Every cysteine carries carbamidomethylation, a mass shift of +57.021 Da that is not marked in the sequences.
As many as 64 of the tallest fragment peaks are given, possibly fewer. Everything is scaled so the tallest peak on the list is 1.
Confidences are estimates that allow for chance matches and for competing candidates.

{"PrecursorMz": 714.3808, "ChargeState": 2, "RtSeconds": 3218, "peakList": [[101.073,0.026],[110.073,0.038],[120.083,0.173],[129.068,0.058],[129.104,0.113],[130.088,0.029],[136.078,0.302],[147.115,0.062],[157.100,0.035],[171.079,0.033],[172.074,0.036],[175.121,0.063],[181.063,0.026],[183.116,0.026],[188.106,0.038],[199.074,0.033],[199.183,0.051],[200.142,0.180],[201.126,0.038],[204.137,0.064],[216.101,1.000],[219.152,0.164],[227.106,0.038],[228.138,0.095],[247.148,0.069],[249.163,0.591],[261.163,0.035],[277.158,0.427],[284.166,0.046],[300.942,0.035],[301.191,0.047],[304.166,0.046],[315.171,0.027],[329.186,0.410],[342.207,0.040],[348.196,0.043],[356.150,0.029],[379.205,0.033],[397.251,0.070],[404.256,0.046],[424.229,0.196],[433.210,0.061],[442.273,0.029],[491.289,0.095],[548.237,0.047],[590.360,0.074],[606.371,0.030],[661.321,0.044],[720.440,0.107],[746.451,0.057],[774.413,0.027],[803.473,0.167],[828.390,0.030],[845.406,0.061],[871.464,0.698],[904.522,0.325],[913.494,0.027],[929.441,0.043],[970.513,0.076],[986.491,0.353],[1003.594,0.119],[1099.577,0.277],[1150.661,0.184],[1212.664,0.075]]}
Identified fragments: 175.121 = y1+; 188.106 = a2+; 199.074 = b2-NH3+; 200.142 = int(NI-CO); 216.101 = b2+; 228.138 = int(NI); 301.191 = a3+; 304.166 = y2+; 329.186 = b3+; 342.207 = int(IID); 433.210 = y3+; 442.273 = b4+; 548.237 = y4+; 661.321 = y5+; 774.413 = y6+; 871.464 = y7+; 986.491 = y8+; 1099.577 = y9+; 1212.664 = y10+
Rank 1: TNIIDPLLDEER
Est. probability: 0.99
Lower-ranked matches: -
Elemental formula: C61H102N16O23 | Monoisotopic mass: 1426.7304 Da | Error: +11.7 ppm | Order not shown by the fragments: T1-N2
Probable second peptide in the scan: YIFVTGGVVSSLGK, 2+, precursor 713.91. Ions: 147.115 = y1+; 204.137 = y2+; 277.158 = b2+; 404.256 = y4+; 424.229 = b3+; 491.289 = y5+; 590.360 = y6+; 746.451 = y8+; 803.473 = y9+; 904.522 = y10+; 1003.594 = y11+; 1150.661 = y12+

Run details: Recorded for this sample: material: bacterial cells; medium: meat simulation medium; time: exponential growth phase. Protein cleavage by trypsin. The peptide ions were fragmented by HCD; the mass spectrometer was Q Exactive HF-X.